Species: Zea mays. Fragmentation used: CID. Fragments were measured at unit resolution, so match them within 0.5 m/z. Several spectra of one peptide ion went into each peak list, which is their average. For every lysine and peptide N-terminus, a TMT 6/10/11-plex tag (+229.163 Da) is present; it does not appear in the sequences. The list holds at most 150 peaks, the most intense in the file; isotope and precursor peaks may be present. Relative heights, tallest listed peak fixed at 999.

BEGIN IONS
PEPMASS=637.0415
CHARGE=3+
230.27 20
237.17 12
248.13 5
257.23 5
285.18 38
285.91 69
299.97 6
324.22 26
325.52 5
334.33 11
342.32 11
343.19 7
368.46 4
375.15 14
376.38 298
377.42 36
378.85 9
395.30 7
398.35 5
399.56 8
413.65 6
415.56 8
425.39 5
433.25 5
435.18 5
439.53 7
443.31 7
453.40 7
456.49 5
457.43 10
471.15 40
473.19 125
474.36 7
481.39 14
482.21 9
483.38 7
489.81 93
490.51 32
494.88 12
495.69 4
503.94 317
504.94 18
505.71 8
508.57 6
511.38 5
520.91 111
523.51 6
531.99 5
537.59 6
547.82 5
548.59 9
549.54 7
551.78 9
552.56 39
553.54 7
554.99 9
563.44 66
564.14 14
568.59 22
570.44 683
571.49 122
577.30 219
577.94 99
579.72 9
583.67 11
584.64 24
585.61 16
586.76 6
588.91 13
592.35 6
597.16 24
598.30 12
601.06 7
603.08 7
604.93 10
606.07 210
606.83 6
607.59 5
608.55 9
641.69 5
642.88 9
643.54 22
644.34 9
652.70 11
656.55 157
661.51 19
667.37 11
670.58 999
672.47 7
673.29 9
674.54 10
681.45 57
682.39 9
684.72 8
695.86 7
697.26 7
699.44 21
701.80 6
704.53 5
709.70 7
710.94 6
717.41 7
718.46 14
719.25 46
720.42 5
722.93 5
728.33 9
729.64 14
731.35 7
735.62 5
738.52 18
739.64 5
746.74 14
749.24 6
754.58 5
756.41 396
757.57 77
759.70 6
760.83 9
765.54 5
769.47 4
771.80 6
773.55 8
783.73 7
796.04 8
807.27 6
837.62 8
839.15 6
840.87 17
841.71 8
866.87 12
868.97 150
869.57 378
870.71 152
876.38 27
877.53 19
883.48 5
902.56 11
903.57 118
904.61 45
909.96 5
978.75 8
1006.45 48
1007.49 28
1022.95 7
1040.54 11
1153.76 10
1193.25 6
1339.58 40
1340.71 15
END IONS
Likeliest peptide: LNWLLHFGEPPK
Conf.: 99%
Competing matches: none close
Modified residues: only the fixed ones; Calculated monoisotopic mass: 1908.1027 Da; Share of listed intensity explained: 71%; Bonds covered: 7 of 11
Annotated peaks:
376.38 → y1 +K
473.19 → y2 +P
570.44 → y3 +P
285.91 → y3^2
699.44 → y4 +E
903.57 → y6 +FG
520.91 → y7^2 +H
643.54 → b3 +LNW
869.57 → b5 +LL
1006.45 → b6 +H
503.94 → b6^2
606.07 → b8^2 +FG
1339.58 → b9 +E
670.58 → b9^2
719.25 → b10^2 +P
681.45 → y4-H2O
577.30 → y8^2 or b7^2
756.41 → y5 or b4
377.42 → y1 13C
474.36 → y2 13C
571.49 → y3 13C
682.39 → y4-H2O 13C
870.71 → b5 13C
904.61 → y6 13C
1007.49 → b6 13C
1340.71 → b9 13C